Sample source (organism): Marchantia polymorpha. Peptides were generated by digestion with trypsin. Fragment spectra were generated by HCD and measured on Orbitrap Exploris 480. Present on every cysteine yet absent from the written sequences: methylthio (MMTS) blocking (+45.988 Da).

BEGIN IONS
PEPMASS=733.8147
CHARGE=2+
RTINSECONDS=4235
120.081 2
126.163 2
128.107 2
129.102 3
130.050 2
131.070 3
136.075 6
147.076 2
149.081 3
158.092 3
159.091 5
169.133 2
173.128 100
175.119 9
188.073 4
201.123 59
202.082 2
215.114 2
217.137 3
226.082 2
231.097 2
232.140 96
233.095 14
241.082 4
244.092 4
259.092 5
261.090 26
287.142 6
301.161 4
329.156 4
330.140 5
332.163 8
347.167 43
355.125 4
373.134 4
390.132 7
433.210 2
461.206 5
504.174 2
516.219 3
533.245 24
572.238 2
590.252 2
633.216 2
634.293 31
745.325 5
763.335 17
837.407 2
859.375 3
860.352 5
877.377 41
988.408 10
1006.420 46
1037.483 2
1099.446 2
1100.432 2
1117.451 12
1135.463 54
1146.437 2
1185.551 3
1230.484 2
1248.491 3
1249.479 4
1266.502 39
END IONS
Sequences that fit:
1. SLMEENETWN[Deamidated]GR (very strong)
Mods: deamidation on N10
Theoretical neutral mass: 1465.6144 Da
Share of listed intensity explained: 92%
Cleavages seen: 10 of 11
Order not shown by the fragments: S1-L2
Identified fragments: 173.128 is a2 | 232.140 is y2 | 201.123 is b2 | 1135.463 is y9 | 1006.420 is y8 | 347.167 is y3 | 877.377 is y7 | 1266.502 is y10 | 634.293 is y5 | 261.090 is internal ME | 533.245 is y4 | 763.335 is y6 | 233.095 is internal ME-CO | 1117.451 is y9-H2O | 988.408 is y8-H2O | 175.119 is y1 | 332.163 is b3 | 390.132 is internal MEE | 461.206 is b4 | 259.092 is internal EE | 330.140 is y3-NH3 | 860.352 is y7-NH3 | 745.325 is y6-H2O | 159.091 is immonium W | 355.125 is internal EEN-H2O | 329.156 is y3-H2O | 241.082 is internal EE-H2O | 373.134 is internal EEN | 244.092 is internal EN | 1249.479 is y10-NH3 | 158.092 is y1-NH3 | 516.219 is y4-NH3 | 1248.491 is y10-H2O | 859.375 is y7-H2O | 504.174 is internal MEEN | 590.252 is b5 | 226.082 is internal EN-H2O | 215.114 is y2-NH3 | 433.210 is a4 | 231.097 is internal ET | 572.238 is b5-H2O